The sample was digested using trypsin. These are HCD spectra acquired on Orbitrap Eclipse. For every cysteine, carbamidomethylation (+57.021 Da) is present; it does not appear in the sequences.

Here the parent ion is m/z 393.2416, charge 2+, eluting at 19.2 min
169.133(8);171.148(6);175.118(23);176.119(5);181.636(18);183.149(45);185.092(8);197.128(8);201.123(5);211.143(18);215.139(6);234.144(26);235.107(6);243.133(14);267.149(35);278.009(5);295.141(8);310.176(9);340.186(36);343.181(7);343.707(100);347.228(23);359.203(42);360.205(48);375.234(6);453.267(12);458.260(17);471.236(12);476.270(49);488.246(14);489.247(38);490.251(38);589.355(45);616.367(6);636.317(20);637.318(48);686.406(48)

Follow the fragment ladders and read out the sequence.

With m/z 393.2416 and charge 2+, the precursor has a neutral mass of 784.469 Da.

y fragments, read from the C-terminus, starting with one water and one proton (19.018):
y2 234.144: +215.126 = a gap (could be K + S, in either order)
y3 347.228: +113.084 = L/I
y4 476.270: +129.042 = E
y5 589.355: +113.085 = L/I
y6 686.406: +97.051 = P
Gap between the last y ion and the whole peptide (MH+): 99.07 = V

These steps get as far as VPLEL(215.126 Da), leaving the gaps open. L = Leu or Ile.

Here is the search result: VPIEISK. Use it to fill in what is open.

215.126: SK, 215.127 by calculation
The peptide's calculated mass is 784.469 Da.

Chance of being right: 0.98
Identified fragments: 169.133 is a2, 197.128 is b2, 234.144 is y2, 340.186 is internal PIE, 343.707 is y6(2+), 347.228 is y3, 453.267 is internal PIEI, 458.260 is y4-H2O, 476.270 is y4, 589.355 is y5, 686.406 is y6